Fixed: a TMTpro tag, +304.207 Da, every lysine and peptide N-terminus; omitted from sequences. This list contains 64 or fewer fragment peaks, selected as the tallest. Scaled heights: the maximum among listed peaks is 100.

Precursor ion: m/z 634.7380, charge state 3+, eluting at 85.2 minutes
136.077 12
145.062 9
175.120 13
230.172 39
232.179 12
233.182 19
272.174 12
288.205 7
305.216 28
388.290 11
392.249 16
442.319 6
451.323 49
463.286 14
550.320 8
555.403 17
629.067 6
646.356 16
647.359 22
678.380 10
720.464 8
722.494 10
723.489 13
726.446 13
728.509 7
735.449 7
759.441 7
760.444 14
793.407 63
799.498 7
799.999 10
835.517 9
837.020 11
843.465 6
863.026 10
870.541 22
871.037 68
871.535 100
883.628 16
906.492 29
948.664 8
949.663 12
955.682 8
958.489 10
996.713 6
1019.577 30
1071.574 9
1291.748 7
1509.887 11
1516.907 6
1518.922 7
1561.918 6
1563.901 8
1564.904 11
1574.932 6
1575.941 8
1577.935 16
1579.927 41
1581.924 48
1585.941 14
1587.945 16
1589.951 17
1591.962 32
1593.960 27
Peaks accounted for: 451.32 -> y(1), 883.63 -> y(2), 442.32 -> y(2)++, 996.71 -> y(3), 555.40 -> y(4)++, 720.46 -> y(7)++, 392.25 -> b(1), 463.29 -> b(2), 550.32 -> b(3), 678.38 -> b(4), 793.41 -> b(5), 906.49 -> b(6), 1019.58 -> b(7), 726.45 -> b(8)++, 629.07 -> parent-NH3+++, 305.22 -> tag ion
Shortlist:
#1 SASQDLIKK, 0.99
Share of listed intensity explained: 28%
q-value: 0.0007
Organism: Mus musculus
Neutral mass: 1901.192 Da

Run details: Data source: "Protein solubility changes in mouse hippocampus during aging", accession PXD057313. Species: Mus musculus. Experimental condition: run type: fraction series; material: hippocampus; fraction: 8. Proteins were digested with trypsin. MS2 spectra: HCD, acquired on Orbitrap Exploris 480.